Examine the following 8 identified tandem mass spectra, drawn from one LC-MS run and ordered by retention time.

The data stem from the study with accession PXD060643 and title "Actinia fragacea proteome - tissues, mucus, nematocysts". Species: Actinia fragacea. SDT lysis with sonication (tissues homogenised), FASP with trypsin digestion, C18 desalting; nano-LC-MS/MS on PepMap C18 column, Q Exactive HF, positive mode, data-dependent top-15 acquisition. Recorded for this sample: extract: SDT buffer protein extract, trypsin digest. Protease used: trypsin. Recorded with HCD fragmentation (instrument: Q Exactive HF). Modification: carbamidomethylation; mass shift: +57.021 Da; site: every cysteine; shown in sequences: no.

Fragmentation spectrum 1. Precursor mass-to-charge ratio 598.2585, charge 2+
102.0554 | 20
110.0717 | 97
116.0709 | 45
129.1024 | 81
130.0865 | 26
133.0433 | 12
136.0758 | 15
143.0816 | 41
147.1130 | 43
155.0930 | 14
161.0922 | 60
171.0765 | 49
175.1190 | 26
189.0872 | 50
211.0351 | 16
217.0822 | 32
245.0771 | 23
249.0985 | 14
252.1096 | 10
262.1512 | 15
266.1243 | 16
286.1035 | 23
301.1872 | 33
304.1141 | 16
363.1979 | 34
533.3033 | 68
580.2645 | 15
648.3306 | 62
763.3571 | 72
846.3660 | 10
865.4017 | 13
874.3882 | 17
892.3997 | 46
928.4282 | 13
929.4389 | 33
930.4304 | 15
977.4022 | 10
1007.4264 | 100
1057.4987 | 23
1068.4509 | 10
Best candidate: STDEDDGLTSR
P(correct): 99%
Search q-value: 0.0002
Marked peaks: y9 at 1007.43, y7 at 763.36, y5 at 533.30, y6 at 648.33, a2 at 161.09, b2 at 189.09, b2-H2O at 171.08, y8 at 892.40, y3 at 363.20, int. TD at 217.08, y1 at 175.12, b3-H2O at 286.10, int. DE at 245.08, imm(E) at 102.06, y8-H2O at 874.39, b3 at 304.11, y2 at 262.15

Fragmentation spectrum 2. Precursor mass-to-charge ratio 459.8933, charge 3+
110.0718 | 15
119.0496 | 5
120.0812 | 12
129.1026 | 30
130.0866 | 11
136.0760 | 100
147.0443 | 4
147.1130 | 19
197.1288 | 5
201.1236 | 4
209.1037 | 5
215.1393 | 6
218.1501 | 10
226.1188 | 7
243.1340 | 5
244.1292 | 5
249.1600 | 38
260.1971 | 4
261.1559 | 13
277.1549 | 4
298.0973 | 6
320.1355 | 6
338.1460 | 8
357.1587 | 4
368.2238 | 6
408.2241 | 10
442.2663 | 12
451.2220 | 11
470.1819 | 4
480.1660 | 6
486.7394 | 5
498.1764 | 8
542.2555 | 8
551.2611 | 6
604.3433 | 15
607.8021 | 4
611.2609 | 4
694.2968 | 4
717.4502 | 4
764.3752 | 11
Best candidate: YIEAHCPVFNK
P(correct): 99%
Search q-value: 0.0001
Marked peaks: imm(Y) at 136.08, a2 at 249.16, y1-H2O at 129.10, y1 at 147.11, imm(H) at 110.07, y5 at 604.34, y2 at 261.16, imm(F) at 120.08, y7 2+ at 451.22, y6 at 764.38, y1-NH3 at 130.09, y3 at 408.22, int. EAH at 338.15, y9-H2O 2+ at 542.26, int. EAHC at 498.18, int. IE-CO at 215.14, y9 2+ at 551.26, int. EAH-H2O at 320.14, int. HC at 298.10, y2-NH3 at 244.13, int. IE at 243.13, int. AH at 209.10, int. PV at 197.13, y8 2+ at 486.74, b2 at 277.15, y10 2+ at 607.80, int. CPV at 357.16

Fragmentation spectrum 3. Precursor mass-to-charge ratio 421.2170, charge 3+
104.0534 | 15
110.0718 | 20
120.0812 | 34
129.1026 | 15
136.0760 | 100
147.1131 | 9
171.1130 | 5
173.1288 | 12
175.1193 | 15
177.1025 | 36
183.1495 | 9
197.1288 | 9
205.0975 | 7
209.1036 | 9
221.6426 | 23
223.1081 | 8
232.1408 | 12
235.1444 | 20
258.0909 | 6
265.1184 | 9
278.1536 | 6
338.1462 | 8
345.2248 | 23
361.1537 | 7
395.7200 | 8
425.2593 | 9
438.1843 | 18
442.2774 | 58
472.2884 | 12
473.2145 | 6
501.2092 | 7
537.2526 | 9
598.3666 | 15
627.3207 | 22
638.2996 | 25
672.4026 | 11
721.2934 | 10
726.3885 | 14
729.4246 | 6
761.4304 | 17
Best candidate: YEAHYGVPLGR
P(correct): 99%
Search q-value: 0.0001
Marked peaks: imm(Y) at 136.08, y4 at 442.28, y3 at 345.22, y4 2+ at 221.64, imm(H) at 110.07, y7 at 761.43, y6 at 598.37, y1 at 175.12, y2 at 232.14, b6 at 721.29, int. AH at 209.10, a2 at 265.12, int. VP at 197.13, int. EAH at 338.15, b4 at 501.21, b6 2+ at 361.15, a4 at 473.21, int. LG at 171.11

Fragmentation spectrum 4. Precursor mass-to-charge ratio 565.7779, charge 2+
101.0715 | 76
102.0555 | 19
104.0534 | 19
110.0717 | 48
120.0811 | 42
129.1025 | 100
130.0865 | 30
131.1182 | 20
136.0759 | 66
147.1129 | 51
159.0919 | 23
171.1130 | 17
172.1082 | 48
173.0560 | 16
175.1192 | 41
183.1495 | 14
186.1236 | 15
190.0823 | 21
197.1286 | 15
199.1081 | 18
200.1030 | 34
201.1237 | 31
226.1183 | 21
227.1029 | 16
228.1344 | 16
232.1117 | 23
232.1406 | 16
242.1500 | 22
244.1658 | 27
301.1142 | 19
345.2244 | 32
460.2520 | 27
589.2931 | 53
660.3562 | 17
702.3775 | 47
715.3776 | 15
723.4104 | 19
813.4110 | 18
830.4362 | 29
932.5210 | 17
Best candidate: N(+0.98)GQQLEDLGR
P(correct): 98%
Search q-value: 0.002
Marked peaks: imm(Q) at 101.07, y5 at 589.29, y6 at 702.38, y1 at 175.12, y3 at 345.22, y7 at 830.44, y4 at 460.25, imm(E) at 102.06, b3 at 301.11, y7-NH3 at 813.41, b2 at 173.06, y2 at 232.14

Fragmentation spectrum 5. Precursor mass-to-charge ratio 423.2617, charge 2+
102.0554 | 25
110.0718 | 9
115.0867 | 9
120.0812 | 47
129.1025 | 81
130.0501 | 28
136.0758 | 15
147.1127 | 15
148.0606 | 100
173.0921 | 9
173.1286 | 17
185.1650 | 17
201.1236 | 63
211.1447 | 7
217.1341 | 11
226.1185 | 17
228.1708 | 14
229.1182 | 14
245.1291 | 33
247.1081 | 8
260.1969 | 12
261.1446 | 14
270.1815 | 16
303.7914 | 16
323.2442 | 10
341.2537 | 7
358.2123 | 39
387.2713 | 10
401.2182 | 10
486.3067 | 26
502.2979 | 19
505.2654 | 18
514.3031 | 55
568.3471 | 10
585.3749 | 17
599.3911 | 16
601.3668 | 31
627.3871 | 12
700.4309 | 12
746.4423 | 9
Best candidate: VKLPFIE
P(correct): 98%
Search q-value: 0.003
Marked peaks: y1 at 148.06, imm(F) at 120.08, int. LPF at 358.21, y1-H2O at 130.05, int. KLPF at 486.31, imm(E) at 102.06, y4 at 505.27, b5 at 585.37, b2 at 228.17, y2 at 261.14, b5-NH3 at 568.35, b3-H2O at 323.24, y6 at 746.44, b2-NH3 at 211.14, b3 at 341.25

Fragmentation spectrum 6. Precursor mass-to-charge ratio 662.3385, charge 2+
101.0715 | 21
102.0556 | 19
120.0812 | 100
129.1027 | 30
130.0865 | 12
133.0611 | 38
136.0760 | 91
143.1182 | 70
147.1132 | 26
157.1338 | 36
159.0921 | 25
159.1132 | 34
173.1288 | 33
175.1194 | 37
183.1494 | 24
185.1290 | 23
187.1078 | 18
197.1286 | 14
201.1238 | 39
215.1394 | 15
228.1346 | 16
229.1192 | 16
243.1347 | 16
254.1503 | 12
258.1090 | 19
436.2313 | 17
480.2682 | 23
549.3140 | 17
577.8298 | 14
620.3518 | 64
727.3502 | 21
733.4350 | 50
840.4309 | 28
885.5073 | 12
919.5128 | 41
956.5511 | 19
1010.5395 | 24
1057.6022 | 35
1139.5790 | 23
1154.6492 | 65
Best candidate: SSTEWIAIFNR
P(correct): 99%
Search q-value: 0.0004
Marked peaks: imm(F) at 120.08, y5 at 620.35, y6 at 733.44, y7 at 919.51, y1 at 175.12, imm(W) at 159.09, imm(E) at 102.06, b3-H2O at 258.11, y4 at 549.31, y3 at 436.23

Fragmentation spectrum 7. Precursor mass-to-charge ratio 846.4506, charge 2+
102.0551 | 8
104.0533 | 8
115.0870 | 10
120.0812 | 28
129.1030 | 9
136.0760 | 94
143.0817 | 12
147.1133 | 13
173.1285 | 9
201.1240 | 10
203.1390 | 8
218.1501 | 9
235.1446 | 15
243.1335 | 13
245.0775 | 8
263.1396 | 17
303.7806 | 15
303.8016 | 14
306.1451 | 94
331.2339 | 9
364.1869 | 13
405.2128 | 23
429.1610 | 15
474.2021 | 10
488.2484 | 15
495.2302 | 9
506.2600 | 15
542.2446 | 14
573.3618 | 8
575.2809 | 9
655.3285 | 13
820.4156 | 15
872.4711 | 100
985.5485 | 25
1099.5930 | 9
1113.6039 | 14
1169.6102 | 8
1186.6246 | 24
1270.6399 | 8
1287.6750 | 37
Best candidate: (+43.01)-VYVTSNLPSDEILAK
P(correct): 85%
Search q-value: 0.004
Marked peaks: y8 at 872.47, imm(Y) at 136.08, b2 at 306.15, y12 at 1287.68, y9 at 985.55, y11 at 1186.62, b3 at 405.21, int. YV at 263.14, b4 at 506.26, int. YV-CO at 235.14, int. PSDE at 429.16, b7 at 820.42, b4-H2O at 488.25, int. PSDEI at 542.24, y1 at 147.11, int. EI at 243.13, int. YVT at 364.19, int. PSDEIL at 655.33, b1 at 143.08, a1 at 115.09, y2-NH3 at 201.12, y10 at 1099.59, y2 at 218.15, y1-H2O at 129.10, b5-H2O at 575.28, y3 at 331.23, y5 at 573.36, imm(E) at 102.06, int. DE at 245.08, y11-NH3 at 1169.61, y12-NH3 at 1270.64

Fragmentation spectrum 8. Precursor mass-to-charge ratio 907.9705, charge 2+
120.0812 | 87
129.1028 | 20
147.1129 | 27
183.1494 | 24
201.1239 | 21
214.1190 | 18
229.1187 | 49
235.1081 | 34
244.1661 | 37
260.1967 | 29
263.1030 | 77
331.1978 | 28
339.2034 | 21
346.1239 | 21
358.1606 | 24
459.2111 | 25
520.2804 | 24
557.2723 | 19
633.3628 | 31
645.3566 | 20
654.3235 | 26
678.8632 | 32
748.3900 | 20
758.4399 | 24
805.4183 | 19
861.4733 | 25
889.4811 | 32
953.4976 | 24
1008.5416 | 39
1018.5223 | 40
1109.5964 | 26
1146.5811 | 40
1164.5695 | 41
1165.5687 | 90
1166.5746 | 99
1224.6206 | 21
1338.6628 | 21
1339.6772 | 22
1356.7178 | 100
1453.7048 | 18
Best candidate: LDETPLQEMLSNLSPK
P(correct): 99%
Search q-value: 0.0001
Marked peaks: y12 at 1356.72, b2 at 229.12, y10 at 1146.58, y9 at 1018.52, y2 at 244.17, y8 at 889.48, y12 2+ at 678.86, y3 at 331.20, y1 at 147.11, b4 at 459.21, b3 at 358.16, y7 at 758.44, int. PLQ at 339.20, int. DET at 346.12, a2 at 201.12, y1-H2O at 129.10, y6 at 645.36